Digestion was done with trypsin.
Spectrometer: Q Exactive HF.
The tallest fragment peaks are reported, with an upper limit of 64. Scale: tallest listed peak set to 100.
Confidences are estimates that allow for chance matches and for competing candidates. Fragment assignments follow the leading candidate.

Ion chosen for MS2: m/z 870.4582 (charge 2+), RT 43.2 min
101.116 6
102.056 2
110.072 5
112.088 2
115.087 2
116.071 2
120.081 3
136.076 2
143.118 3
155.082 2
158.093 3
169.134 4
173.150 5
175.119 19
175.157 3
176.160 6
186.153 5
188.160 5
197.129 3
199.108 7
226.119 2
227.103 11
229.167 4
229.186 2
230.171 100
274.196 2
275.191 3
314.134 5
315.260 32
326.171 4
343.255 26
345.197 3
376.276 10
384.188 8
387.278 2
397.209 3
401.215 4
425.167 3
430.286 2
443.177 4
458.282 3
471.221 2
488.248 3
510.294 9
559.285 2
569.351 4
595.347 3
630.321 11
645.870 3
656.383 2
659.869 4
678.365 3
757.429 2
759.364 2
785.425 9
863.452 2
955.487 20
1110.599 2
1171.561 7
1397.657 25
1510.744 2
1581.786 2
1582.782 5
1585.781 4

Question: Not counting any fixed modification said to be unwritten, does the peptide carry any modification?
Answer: Yes. Modification entry: a TMT 6/10/11-plex tag on the N-terminus.

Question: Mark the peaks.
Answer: 175.119: y1 +R, 401.215: y3 +PE, 488.248: y4 +S, 559.285: y5 +A, 630.321: y6 +A, 759.364: y7 +E, 955.487: y9 +PV, 1171.561: y11 +SE, 1397.657: y13 +PE, 343.255: b1 +[TMT6plex]-L, 569.351: b3 +PE, 656.383: b4 +S, 785.425: b5 +E, 1110.599: b8 +PVE, 158.093: y1-NH3, 384.188: y3-NH3, 471.221: y4-NH3, 315.260: a1, 757.429: a5, 169.134: int. PV-CO, 197.129: int. PV, 199.108: int. PE-CO, 227.103: int. PE, 314.134: int. PES, 326.171: int. EPV, 397.209: int. PVEA, 443.177: int. PESE, 102.056: immonium E, 112.088: immonium R-NH3, 230.171: cleaved tag

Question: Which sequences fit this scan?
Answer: [TMT6plex]-LPESEPVEAASPER (confidence 99%)

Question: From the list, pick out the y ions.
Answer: y1, y3, y4, y5, y6, y7, y9, y11 and y13.